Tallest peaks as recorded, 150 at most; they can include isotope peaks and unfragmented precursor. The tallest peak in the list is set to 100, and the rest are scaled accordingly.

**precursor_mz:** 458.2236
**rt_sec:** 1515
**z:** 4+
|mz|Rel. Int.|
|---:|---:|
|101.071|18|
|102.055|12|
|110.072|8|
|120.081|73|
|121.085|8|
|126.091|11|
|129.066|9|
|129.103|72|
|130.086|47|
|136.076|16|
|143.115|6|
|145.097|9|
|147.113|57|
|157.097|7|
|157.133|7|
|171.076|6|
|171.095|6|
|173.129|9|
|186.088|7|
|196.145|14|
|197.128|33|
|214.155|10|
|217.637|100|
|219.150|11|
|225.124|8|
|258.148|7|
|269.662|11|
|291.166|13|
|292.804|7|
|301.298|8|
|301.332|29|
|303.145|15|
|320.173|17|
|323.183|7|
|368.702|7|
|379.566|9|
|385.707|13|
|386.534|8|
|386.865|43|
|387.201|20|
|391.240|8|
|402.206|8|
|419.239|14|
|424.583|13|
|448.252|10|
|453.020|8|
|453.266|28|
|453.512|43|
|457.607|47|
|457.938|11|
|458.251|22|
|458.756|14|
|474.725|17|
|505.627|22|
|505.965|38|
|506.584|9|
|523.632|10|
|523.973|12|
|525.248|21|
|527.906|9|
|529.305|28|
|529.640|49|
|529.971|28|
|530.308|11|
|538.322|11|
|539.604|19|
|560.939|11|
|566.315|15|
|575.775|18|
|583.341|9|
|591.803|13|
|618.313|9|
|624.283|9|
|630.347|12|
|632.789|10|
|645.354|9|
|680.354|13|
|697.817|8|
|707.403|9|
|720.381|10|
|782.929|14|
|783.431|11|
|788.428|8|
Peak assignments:
- 147.11: y1 +K
- 291.17: y3 +GS
- 474.73: y8²⁺
- 525.25: y9²⁺ +T
- 575.78: y10²⁺ +T
- 632.79: y11²⁺ +N
- 320.17: b2 +YR
- 419.24: b3 +V
- 566.32: b4 +F
- 680.35: b5 +N
- 129.10: y1-H2O
- 130.09: y1-NH3
- 402.21: y4-NH3
- 624.28: y11-NH3²⁺
- 303.15: b2-NH3
- 697.82: b11-NH3²⁺
- 391.24: a3
- 387.20: internal-TER
- 101.07: imm. Q
- 102.06: imm. E
- 120.08: imm. F
- 136.08: imm. Y
- 121.09: imm. F+i
Call: YRVFNTTERDEQGSK (high)
Modifications: none
Mass error: -2.8 ppm
Bonds covered: 8 of 14
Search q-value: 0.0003
Protein: Inositol 1,4,5-trisphosphate-gated calcium channel ITPR2 (Itpr2, Q9Z329)
Taxon: Mus musculus
Precursor neutral mass: 1828.865 Da

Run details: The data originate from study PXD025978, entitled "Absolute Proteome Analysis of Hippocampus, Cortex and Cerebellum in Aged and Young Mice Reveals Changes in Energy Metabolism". Sample species: Mus musculus. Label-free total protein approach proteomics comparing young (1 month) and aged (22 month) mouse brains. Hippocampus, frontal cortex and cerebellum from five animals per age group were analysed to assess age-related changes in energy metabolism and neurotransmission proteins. Experimental condition: strain: C57BL/10J; extract: SDS lysate, MED FASP LysC and trypsin digest. Enzymatic digestion was performed using trypsin. Data were collected with HCD fragmentation on Q Exactive HF.